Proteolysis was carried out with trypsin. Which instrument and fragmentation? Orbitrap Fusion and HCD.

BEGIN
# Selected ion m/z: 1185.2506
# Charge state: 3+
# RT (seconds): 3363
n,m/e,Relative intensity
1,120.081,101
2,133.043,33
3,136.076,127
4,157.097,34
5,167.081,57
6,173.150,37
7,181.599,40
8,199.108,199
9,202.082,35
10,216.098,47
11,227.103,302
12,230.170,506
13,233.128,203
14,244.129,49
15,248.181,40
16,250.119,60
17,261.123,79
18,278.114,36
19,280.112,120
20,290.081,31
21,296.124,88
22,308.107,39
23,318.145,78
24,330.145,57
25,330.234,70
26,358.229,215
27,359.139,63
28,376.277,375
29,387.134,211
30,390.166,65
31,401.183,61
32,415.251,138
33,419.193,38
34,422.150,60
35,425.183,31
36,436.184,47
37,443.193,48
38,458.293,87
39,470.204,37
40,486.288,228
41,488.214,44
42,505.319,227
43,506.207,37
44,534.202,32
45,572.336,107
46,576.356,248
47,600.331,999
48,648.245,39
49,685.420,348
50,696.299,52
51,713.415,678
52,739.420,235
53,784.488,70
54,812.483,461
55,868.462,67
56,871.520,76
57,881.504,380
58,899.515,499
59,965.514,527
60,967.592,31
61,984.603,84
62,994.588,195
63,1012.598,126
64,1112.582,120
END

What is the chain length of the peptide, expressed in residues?
Number of residues: 27.

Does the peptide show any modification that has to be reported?
Yes. On the peptide: a TMT 6/10/11-plex tag on the N-terminus, carbamidomethylation on C11 and a TMT 6/10/11-plex tag on K27.

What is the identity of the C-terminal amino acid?
Residue: lysine (K).

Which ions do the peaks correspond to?
376.277 -> y1 +K[TMT6plex], 505.319 -> y2 +E, 576.356 -> y3 +A, 739.420 -> y4 +Y, 868.462 -> y5 +E, 965.514 -> y6 +P, 1112.582 -> y7 +F, 358.229 -> b1 +[TMT6plex]-Q, 415.251 -> b2 +G, 486.288 -> b3 +A, 600.331 -> b4 +N, 713.415 -> b5 +I, 812.483 -> b6 +V, 899.515 -> b7 +S, 1012.598 -> b8 +L, 881.504 -> b7-H2O, 994.588 -> b8-H2O, 330.234 -> a1, 458.293 -> a3, 572.336 -> a4, 685.420 -> a5, 784.488 -> a6, 871.520 -> a7, 984.603 -> a8, 199.108 -> PE-CO internal, 202.082 -> NS internal, 216.098 -> TN internal, 227.103 -> PE internal, 233.128 -> PY-CO internal, 250.119 -> NY-CO internal, 261.123 -> PY internal, 278.114 -> NY internal, 280.112 -> C[Carbamidomethyl]F-CO internal, 290.081 -> EC[Carbamidomethyl] internal, 308.107 -> C[Carbamidomethyl]F internal, 318.145 -> PYG internal, 387.134 -> PEC[Carbamidomethyl] internal, 390.166 -> PEY internal, 419.193 -> PYGT internal, 422.150 -> C[Carbamidomethyl]FN internal, 425.183 -> NYF internal, 436.184 -> YGTN internal, 534.202 -> PEC[Carbamidomethyl]F internal, 648.245 -> PEC[Carbamidomethyl]FN internal, 696.299 -> PYGTNY internal, 120.081 -> imm(F), 133.043 -> imm(C(cam)), 136.076 -> imm(Y), 230.170 -> tag ion

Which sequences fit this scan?
* [TMT6plex]-QGANIVSLPEC[Carbamidomethyl]FNSPYGTNYFPEYAEK[TMT6plex], probability 0.99

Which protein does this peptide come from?
Omega-amidase NIT2 (Nit2, Q497B0), residues 34 to 60.

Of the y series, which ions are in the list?
y1, y2, y3, y4, y5, y6 and y7.

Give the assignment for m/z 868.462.
The ion y5 gives the peak at m/z 868.462; it corresponds to the last 5 residues (EYAEK), charge 1+.